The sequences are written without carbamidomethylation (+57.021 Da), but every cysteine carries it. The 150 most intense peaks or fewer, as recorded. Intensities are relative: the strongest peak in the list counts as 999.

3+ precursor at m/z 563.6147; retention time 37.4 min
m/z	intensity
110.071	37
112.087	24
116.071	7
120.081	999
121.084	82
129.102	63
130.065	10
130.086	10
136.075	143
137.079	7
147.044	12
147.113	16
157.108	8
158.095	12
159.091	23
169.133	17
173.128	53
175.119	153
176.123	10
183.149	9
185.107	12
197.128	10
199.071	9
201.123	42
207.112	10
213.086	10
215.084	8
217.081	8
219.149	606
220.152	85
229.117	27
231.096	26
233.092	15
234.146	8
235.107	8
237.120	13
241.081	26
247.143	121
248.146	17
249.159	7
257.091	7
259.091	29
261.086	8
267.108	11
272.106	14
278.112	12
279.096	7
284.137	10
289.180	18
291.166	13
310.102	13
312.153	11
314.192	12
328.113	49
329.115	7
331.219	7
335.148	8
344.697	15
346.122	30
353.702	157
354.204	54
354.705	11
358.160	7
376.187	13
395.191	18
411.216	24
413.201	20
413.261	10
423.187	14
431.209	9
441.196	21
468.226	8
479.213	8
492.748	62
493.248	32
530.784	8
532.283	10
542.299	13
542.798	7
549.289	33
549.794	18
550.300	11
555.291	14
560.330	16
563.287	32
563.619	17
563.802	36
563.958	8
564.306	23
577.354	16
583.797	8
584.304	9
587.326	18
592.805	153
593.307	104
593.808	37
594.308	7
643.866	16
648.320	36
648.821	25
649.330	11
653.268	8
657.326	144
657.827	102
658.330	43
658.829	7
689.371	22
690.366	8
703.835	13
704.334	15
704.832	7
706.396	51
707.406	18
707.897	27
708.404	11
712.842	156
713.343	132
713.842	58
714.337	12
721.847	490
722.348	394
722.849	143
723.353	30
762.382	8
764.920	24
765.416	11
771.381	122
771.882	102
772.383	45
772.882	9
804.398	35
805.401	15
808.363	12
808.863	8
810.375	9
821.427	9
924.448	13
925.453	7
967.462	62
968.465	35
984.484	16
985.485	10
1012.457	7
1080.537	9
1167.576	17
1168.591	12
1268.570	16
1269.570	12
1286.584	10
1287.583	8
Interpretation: FVEESIYDEFVRR
How sure: 99%
Formula: C77H113N19O24; Calculated mass: 1687.8206 Da; Precursor mass error: +1.0 ppm; Intensity explained: 86%; Bond coverage: 11 of 12; Protein: Aldehyde dehydrogenase 1A1 (ALDH1A1, P00352); Position in protein: 310-322; Protein's organism: Homo sapiens; Observed mass: 1687.822 Da; Order not fixed by the main ion series: F10-V11
Identified fragments:
175.119 → y1 +R
331.219 → y2 +R
577.354 → y4 +FV
289.180 → y4^2
706.396 → y5 +E
353.702 → y5^2
821.427 → y6 +D
411.216 → y6^2
984.484 → y7 +Y
492.748 → y7^2
549.289 → y8^2 +I
592.805 → y9^2 +S
657.326 → y10^2 +E
721.847 → y11^2 +E
771.381 → y12^2 +V
247.143 → b2 +FV
376.187 → b3 +E
157.108 → y1-H2O
314.192 → y2-NH3
413.261 → y3-NH3
560.330 → y4-NH3
689.371 → y5-NH3
344.697 → y5-H2O^2
804.398 → y6-NH3
967.462 → y7-NH3
1080.537 → y8-NH3
1167.576 → y9-NH3
583.797 → y9-H2O^2
648.320 → y10-H2O^2
712.842 → y11-H2O^2
762.382 → y12-H2O^2
219.149 → a2
173.128 → SI-CO internal
199.071 → ES-H2O internal
201.123 → SI internal
217.081 → ES internal
229.117 → VE internal
231.096 → EE-CO internal
241.081 → EE-H2O internal
259.091 → EE internal
279.096 → YD internal
328.113 → EES-H2O internal
346.122 → EES internal
358.160 → VEE internal
479.213 → SIYD internal
532.283 → EFVR internal
112.087 → imm. R-NH3
120.081 → imm. F
136.075 → imm. Y
121.084 → imm. F 13C
137.079 → imm. Y 13C
176.123 → y1 13C
220.152 → a2 13C
248.146 → b2 13C
329.115 → EES-H2O internal 13C
354.204 → y5^2 13C
354.705 → y5^2 13C2
493.248 → y7^2 13C
549.794 → y8^2 13C
550.300 → y8^2 13C2
584.304 → y9-H2O^2 13C
593.307 → y9^2 13C
593.808 → y9^2 13C2
594.308 → y9^2 13C3
648.821 → y10-H2O^2 13C
657.827 → y10^2 13C
658.330 → y10^2 13C2
658.829 → y10^2 13C3
707.406 → y5 13C
708.404 → y5 13C2
713.343 → y11-H2O^2 13C
713.842 → y11-H2O^2 13C2
722.348 → y11^2 13C
722.849 → y11^2 13C2
723.353 → y11^2 13C3
771.882 → y12^2 13C
772.383 → y12^2 13C2
772.882 → y12^2 13C3
805.401 → y6-NH3 13C
968.465 → y7-NH3 13C
985.485 → y7 13C

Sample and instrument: Biological source: Homo sapiens. Dissociation method: HCD.